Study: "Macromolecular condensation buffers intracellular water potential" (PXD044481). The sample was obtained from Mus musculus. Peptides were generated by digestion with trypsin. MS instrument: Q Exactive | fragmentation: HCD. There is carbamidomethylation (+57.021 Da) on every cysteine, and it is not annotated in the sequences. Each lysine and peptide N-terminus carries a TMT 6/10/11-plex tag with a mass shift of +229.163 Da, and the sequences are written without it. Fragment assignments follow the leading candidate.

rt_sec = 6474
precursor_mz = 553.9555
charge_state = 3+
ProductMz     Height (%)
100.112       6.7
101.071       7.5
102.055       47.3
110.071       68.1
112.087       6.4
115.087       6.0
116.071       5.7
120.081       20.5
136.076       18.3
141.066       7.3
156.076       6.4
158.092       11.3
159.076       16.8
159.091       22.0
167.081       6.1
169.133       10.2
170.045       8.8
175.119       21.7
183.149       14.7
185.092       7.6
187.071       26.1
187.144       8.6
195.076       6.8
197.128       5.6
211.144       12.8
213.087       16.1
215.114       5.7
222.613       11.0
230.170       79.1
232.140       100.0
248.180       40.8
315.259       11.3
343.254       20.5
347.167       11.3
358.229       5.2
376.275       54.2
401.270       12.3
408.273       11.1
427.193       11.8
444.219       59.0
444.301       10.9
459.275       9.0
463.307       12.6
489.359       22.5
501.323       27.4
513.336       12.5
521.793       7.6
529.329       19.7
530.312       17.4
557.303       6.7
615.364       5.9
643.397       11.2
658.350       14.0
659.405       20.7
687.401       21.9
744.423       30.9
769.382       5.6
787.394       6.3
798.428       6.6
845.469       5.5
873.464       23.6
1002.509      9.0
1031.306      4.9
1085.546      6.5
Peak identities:
232.140	y2+
230.170	whole tag
444.219	y4+
102.055	imm E
744.423	b5+
501.323	b3+
873.464	b6+
159.091	imm W
687.401	b4+
175.119	y1+
659.405	a4+
343.254	b1+
658.350	y6+
427.193	y4-NH3+
315.259	a1+
158.092	y1-NH3+
347.167	y3+
222.613	y4++
444.301	b2+
1002.509	b7+
557.303	y5+
1085.546	b8-H2O+
112.087	imm R-NH3
787.394	y7+
215.114	y2-NH3+
769.382	y7-H2O+
845.469	a6+
Best hit: ITGWGEETLPDGR
Chance of being right: 99%
Formula: C70[13C]4H115N18[15N]O24
Calculated monoisotopic mass: 1658.8467 Da
Mass error: -1.2 ppm
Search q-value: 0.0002
From protein: Tubulointerstitial nephritis antigen-like (Tinagl1, Q99JR5)
Protein positions: 403-415
Species: Mus musculus